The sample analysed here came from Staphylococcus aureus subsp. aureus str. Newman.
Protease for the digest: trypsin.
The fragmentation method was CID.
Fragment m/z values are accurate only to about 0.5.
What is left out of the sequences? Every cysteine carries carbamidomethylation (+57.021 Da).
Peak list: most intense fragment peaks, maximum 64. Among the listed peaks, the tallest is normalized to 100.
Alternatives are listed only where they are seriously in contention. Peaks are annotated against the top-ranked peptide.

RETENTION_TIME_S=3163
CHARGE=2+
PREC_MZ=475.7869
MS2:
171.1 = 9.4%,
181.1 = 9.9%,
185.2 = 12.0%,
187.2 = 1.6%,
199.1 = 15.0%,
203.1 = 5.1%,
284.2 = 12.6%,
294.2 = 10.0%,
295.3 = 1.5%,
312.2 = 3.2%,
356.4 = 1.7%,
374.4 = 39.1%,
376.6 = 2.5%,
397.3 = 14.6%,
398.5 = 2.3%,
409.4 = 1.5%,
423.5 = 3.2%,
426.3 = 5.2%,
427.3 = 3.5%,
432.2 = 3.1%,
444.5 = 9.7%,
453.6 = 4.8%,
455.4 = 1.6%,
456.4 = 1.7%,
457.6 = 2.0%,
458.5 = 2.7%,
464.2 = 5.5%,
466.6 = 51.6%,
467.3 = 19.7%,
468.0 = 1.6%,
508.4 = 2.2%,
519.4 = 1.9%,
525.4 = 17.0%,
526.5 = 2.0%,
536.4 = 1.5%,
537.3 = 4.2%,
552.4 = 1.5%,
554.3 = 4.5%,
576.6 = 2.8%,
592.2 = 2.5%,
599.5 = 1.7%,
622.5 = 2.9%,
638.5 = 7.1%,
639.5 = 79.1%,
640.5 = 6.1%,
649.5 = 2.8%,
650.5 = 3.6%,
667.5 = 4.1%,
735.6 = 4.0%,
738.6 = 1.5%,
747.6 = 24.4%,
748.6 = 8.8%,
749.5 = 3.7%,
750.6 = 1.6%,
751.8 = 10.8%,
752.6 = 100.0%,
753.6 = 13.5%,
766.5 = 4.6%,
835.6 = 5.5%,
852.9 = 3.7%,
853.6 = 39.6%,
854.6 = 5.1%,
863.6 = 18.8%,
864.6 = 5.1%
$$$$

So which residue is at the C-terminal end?
R (arginine).

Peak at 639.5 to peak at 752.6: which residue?
Gap of 113.1 observed, consistent with residue mass 113.1 for leucine or isoleucine (L/I).

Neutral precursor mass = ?
949.559 Da; that is (m/z − 1.00728) times 2.

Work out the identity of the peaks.
y1 (185.2), y3 (397.3), y4 (525.4), y5 (639.5), y6 (752.6), y7 (853.6), b2 (199.1), b3 (312.2), b4 (426.3), b5 (554.3), b6 (667.5), b7 (766.5), y4-NH3 (508.4), y5-NH3 (622.5), y7-H2O (835.6), b2-H2O (181.1), b3-H2O (294.2), b5-H2O (536.4), b5-NH3 (537.3), b6-H2O (649.5), b6-NH3 (650.5), a2 (171.1), y2 or a3 (284.2), p-H2O++ (466.6), y3 isotope (398.5), y4 isotope (526.5), y5 isotope (640.5), y6 isotope (753.6), y7 isotope (854.6)

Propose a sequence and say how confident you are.
PTINQLVR[+10.0083]
Probability correct: 0.99